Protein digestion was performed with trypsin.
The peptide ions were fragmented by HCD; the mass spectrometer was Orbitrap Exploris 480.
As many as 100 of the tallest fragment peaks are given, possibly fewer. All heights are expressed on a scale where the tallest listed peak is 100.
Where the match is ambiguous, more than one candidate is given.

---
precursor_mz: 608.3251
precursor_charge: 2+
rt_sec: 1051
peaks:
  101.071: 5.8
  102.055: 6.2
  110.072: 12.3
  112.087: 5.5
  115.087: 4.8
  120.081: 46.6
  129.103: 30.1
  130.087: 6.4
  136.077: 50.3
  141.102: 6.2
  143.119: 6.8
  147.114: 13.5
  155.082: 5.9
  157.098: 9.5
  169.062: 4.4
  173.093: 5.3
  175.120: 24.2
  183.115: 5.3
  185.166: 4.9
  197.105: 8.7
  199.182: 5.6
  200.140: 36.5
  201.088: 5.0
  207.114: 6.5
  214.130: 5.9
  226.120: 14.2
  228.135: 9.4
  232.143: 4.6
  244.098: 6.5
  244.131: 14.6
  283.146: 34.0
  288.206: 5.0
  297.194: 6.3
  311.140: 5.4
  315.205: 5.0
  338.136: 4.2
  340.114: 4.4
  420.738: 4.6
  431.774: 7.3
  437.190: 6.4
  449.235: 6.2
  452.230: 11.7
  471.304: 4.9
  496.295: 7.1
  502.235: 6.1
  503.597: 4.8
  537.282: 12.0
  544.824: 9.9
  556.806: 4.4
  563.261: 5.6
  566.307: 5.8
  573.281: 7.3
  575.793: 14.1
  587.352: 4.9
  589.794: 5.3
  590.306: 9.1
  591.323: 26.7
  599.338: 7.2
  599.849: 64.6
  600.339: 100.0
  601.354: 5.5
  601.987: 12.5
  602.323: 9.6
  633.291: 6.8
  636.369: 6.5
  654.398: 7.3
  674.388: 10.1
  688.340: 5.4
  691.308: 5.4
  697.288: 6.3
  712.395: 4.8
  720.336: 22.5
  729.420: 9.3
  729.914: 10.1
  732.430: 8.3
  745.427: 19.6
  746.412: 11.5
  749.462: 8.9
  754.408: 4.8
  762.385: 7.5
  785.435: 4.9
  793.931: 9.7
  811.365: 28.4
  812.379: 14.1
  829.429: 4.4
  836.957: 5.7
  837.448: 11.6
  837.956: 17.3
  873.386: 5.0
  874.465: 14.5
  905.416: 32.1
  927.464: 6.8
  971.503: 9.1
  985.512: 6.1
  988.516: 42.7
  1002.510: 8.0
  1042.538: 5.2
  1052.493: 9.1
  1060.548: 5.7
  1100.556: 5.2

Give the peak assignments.
988.516 is y9; 200.140 is a2; 811.365 is b8-H2O; 175.120 is y1; 745.427 is y7; 874.465 is y8; 674.388 is y6; 228.135 is b2; 971.503 is y9-NH3; 102.055 is imm E; 112.087 is imm R-NH3; 288.206 is y2; 587.352 is y5

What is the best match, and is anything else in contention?
NINEASAEVLR
ID confidence: 0.99

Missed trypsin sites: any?
None.

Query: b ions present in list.
b2.